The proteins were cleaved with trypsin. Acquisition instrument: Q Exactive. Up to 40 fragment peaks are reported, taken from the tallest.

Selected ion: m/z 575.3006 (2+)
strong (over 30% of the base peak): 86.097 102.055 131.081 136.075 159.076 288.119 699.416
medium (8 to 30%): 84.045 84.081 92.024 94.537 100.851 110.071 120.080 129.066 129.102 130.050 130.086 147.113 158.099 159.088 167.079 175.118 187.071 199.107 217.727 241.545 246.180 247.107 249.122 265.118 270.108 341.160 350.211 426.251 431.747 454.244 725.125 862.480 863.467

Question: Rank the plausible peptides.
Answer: TGEYPWGIVK
Match probability: 99%

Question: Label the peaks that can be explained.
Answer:
- y1, 147.11
- y2, 246.18
- y6, 699.42
- y6^2+, 350.21
- y7, 862.48
- y7^2+, 431.75
- b2, 159.08
- b3, 288.12
- y1-H2O, 129.10
- y1-NH3, 130.09
- b3-H2O, 270.11
- a2, 131.08
- internal GE, 187.07
- internal PWG, 341.16
- internal PWGI, 454.24
- imm(E-H2O), 84.05
- imm(K-NH3), 84.08
- imm(L/I), 86.10
- imm(E), 102.06
- imm(Y), 136.08

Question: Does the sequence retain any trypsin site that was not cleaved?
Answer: No missed cleavages.

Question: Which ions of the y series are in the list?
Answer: y1, y2, y6 and y7.

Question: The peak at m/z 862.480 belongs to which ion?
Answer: The m/z 862.480 peak is y7, meaning the last 7 residues (YPWGIVK), charge 1+.